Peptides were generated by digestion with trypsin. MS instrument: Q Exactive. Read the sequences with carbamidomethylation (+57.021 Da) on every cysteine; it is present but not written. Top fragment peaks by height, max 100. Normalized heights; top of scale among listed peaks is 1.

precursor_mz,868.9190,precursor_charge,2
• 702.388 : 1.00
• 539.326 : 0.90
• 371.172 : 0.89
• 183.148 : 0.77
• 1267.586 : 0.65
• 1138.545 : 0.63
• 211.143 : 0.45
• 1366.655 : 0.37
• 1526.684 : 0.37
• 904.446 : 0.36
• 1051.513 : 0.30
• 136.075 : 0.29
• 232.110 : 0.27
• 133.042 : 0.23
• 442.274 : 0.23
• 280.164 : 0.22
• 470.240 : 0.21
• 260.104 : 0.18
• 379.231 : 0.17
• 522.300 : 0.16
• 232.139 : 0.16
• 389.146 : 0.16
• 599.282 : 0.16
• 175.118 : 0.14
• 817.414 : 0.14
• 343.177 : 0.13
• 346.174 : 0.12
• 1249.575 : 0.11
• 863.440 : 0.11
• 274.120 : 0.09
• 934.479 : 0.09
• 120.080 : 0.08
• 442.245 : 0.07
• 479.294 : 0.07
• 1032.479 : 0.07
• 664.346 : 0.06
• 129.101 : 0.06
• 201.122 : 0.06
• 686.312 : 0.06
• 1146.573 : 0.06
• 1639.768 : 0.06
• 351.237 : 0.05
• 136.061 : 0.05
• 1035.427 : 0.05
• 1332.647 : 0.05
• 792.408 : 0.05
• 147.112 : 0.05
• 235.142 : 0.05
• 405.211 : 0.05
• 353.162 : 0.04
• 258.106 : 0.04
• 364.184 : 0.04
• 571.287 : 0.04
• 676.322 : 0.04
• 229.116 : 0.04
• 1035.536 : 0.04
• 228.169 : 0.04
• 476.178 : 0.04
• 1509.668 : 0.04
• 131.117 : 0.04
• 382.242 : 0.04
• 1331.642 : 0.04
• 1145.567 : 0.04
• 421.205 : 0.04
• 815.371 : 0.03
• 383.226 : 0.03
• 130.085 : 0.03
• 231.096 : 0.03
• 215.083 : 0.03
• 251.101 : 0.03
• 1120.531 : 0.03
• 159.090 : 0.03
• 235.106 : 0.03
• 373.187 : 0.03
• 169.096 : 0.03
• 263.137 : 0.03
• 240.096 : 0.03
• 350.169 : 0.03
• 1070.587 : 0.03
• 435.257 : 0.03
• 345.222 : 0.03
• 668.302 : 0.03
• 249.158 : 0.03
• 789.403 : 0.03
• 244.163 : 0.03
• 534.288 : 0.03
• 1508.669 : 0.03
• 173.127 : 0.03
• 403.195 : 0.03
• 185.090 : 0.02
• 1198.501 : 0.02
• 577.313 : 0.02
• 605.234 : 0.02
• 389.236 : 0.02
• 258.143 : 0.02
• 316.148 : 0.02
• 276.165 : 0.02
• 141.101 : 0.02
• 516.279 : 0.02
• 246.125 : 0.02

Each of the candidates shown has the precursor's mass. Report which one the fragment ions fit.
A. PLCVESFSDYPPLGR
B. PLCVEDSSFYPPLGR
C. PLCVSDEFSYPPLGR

A
Matched b and y ions by option: 20 for A, 17 for B and 15 for C.

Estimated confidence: very strong
Assignments:
702.388: y6
539.326: y5
371.172: b3
183.148: a2
1267.586: y11
1138.545: y10
211.143: b2
1366.655: y12
1526.684: y13
904.446: y8
1051.513: y9
136.075: immonium Y
232.110: internal CV-CO
133.042: immonium C(cam)
442.274: y4
470.240: b4
260.104: internal CV
522.300: y5-NH3
232.139: y2
389.146: internal CVE
599.282: b5
175.118: y1
817.414: y7
343.177: a3
1249.575: y11-H2O
274.120: internal LC
120.080: immonium F
442.245: a4
201.122: internal VE-CO
686.312: b6
1639.768: y14
353.162: b3-H2O
571.287: a5
229.116: internal VE
476.178: internal CVES
1509.668: y13-NH3
815.371: b7-H2O
1120.531: y10-H2O
235.106: internal SF
373.187: internal LCV
345.222: y3
668.302: b6-H2O
1508.669: y13-H2O
1198.501: b10
316.148: internal VES
246.125: internal LC-CO